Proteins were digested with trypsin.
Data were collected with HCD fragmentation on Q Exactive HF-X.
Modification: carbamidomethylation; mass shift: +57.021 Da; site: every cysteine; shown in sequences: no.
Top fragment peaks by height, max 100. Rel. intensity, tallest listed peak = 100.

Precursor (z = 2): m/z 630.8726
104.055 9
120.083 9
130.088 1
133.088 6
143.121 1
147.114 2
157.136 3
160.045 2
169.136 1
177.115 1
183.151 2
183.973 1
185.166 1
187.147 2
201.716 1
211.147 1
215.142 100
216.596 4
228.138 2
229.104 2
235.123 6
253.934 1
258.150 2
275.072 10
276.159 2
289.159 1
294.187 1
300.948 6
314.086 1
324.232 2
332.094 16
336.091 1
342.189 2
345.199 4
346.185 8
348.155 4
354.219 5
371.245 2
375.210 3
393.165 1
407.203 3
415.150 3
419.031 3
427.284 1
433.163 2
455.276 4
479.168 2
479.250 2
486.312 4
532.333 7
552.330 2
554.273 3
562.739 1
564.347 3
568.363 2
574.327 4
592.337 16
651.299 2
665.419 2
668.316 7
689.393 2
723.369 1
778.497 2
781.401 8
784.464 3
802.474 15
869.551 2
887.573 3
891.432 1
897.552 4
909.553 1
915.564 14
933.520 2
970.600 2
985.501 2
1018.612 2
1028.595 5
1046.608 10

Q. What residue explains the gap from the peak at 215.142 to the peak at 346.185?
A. With a residue mass of 131.040, methionine (M) matches the gap of 131.043.

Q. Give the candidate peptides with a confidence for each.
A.
1) HPMILPIIMPV, secure, 99%

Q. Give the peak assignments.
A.
y2	215.142
y3	346.185
b2	235.123
b4	479.250
b5	592.337
b6	689.393
b6++	345.199
b7	802.474
b8	915.564
b9	1046.608
b3-H2O	348.155
b5-H2O	574.327
b7-H2O	784.464
b8-H2O	897.552
b9-H2O	1028.595
a8	887.573
a9	1018.612
internal LP-CO	183.151
internal LP	211.147
internal PM	229.104
internal ILP	324.232
internal PMI	342.189
internal PMIL	455.276
internal PMILP	552.330
internal PMILPI	665.419
immonium M	104.055

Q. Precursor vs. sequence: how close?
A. The mass error is +13.7 ppm, as the calculated m/z is 630.8640.

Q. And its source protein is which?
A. Ribonuclease J (rnj, A0A2R8A0Y3, Carnobacterium divergens), residues 546 to 556 (not unique: other genes encoding it, 1).

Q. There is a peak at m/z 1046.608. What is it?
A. Assignment for m/z 1046.608: b9, i.e. the first 9 residues (HPMILPIIM), charge 1+.

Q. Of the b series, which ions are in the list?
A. b2, b4, b5, b6, b7, b8 and b9.